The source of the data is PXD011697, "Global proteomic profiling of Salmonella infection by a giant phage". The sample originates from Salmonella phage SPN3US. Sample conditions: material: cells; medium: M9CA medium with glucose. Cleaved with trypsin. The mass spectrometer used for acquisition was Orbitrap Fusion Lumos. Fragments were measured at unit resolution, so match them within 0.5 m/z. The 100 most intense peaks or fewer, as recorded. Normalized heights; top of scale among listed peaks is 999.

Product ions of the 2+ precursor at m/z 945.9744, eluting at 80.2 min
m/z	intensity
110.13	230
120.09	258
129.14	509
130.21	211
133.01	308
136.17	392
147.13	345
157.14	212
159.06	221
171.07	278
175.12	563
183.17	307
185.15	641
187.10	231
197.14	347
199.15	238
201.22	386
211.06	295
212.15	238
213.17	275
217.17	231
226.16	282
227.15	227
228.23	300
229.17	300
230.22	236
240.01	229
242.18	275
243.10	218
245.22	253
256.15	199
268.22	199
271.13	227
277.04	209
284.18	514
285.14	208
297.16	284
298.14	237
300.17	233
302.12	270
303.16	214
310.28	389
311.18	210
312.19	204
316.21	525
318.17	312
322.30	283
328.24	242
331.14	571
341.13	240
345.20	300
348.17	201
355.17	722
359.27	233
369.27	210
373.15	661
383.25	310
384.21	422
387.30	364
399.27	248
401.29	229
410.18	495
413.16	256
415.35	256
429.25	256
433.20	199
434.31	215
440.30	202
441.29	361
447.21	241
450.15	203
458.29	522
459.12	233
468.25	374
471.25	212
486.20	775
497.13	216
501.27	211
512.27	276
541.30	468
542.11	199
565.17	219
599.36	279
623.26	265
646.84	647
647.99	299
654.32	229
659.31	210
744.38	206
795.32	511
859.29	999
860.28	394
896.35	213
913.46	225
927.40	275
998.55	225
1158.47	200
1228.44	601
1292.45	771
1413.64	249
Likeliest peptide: IGC(+57.02)FPSAC(+57.02)AC(+57.02)ILPGVIR
How sure: fairly confident, 90%
Mods: carbamidomethylation on C3, carbamidomethylation on C8 and carbamidomethylation on C10 | Chemical formula: C82H135N23O22S3 | Calculated mass: 1889.9314 Da | Precursor error: +1.5 ppm | Intensity explained: 15% | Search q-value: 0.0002
Ions assigned: 175.12 y1+, 387.30 y3+, 541.30 y5+, 654.32 y6+, 927.40 y8+, 998.55 y9+, 1158.47 y10+, 1413.64 y13+, 171.07 b2+, 331.14 b3+, 157.14 y1-H2O+, 271.13 y2-NH3+, 369.27 y3-H2O+, 450.15 a4+, 120.09 F immonium, 542.11 y5+ 13C